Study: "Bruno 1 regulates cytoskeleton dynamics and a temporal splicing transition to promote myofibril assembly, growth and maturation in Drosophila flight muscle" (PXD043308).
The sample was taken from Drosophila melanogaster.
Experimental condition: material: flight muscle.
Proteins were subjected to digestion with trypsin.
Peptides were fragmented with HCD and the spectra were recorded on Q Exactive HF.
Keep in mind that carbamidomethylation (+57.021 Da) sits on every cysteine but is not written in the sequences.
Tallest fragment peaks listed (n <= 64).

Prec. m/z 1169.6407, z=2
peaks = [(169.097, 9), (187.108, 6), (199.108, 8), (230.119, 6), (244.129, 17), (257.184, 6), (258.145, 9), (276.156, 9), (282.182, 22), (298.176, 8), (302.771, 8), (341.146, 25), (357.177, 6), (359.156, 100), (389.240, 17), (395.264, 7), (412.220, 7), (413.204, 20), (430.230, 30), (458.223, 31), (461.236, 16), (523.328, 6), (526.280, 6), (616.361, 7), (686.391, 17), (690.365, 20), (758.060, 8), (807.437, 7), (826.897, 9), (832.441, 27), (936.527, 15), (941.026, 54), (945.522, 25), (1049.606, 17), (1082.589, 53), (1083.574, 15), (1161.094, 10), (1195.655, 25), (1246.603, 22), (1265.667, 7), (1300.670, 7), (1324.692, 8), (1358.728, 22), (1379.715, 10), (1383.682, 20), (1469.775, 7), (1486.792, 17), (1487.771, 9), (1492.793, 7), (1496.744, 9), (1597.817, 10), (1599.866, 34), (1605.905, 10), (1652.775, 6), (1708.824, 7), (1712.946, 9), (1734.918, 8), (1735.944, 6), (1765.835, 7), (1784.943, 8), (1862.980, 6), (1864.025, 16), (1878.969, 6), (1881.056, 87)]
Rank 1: SGVDVPALLQYIHLSENIIEK
Certainty: 99%
Mods: none; Elemental formula: C106H172N26O33; Share of listed intensity explained: 65%; Cleavages seen: 14 of 20; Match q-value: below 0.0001; Stretches of unproven order: S1-V3, P6-A7, S15-E16, N17-I18, E20-K21
Annotated peaks: {"y2": 276.156, "y3": 389.240, "y5": 616.361, "y7": 832.441, "y8": 945.522, "y9": 1082.589, "y10": 1195.655, "y11": 1358.728, "y12": 1486.792, "y13": 1599.866, "y14": 1712.946, "y16": 1881.056, "y16++": 941.026, "b3": 244.129, "b4": 359.156, "b5": 458.223, "y2-H2O": 258.145, "y12-NH3": 1469.775, "y16-NH3": 1864.025, "b4-H2O": 341.146, "a5": 430.230, "int PA": 169.097, "int PAL": 282.182, "int ENI": 357.177, "int PALL": 395.264, "int PALLQY": 686.391}